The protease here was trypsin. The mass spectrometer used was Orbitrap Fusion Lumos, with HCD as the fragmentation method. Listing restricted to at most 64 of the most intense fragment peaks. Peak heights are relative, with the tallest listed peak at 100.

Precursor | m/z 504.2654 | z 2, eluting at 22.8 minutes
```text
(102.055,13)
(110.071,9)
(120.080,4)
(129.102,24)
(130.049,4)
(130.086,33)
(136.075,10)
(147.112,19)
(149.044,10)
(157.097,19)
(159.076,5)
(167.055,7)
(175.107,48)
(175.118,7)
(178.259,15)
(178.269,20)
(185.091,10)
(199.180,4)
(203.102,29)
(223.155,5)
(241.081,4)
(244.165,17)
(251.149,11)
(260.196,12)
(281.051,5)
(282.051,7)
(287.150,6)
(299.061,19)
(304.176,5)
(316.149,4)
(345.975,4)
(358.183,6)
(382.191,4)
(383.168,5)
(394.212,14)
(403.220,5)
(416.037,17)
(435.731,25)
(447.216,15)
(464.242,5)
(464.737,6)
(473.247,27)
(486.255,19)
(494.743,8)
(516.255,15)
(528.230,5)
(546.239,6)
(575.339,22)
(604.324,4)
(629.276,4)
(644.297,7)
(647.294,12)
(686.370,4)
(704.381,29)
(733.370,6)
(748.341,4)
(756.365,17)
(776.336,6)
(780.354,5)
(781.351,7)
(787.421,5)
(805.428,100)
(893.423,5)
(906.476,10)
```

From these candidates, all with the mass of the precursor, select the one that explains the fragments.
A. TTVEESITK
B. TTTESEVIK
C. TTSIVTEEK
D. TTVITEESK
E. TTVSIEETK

B, namely TTTESEVIK.

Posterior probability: 99%
What each peak is:
102.055	E immonium
129.102	y1-H2O
130.086	y1-NH3
147.112	y1
175.107	a2
185.091	b2-H2O
203.102	b2
260.196	y2
316.149	internal SEV
394.212	y7-H2O²⁺
403.220	y7²⁺
575.339	y5
686.370	y6-H2O
704.381	y6
748.341	b7
787.421	y7-H2O
805.428	y7
906.476	y8